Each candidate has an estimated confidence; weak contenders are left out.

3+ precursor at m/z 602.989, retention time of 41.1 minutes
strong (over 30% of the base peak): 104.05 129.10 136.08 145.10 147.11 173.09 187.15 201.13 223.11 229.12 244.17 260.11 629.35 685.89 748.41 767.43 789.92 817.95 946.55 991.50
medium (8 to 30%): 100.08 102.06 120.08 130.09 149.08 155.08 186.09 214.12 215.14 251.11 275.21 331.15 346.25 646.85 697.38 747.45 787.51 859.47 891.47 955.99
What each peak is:
  147.11 y1
  275.21 y2
  787.51 y7
  646.85 y12^2
  697.38 y13^2
  789.92 y15^2
  229.12 b2
  129.10 y1-18
  130.09 y1-17
  201.13 a2
  102.06 E immonium
  120.08 F immonium
Possible peptides:
#1 VEANTGN(deam)GEFGQTILKK: fair

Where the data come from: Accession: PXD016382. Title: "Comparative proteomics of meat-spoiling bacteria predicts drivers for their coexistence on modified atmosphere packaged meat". The sample: material: bacterial cells; medium: meat simulation medium; time: exponential growth phase. The proteins were cleaved with trypsin. Mass spectrometer Q Exactive HF-X, fragmentation HCD.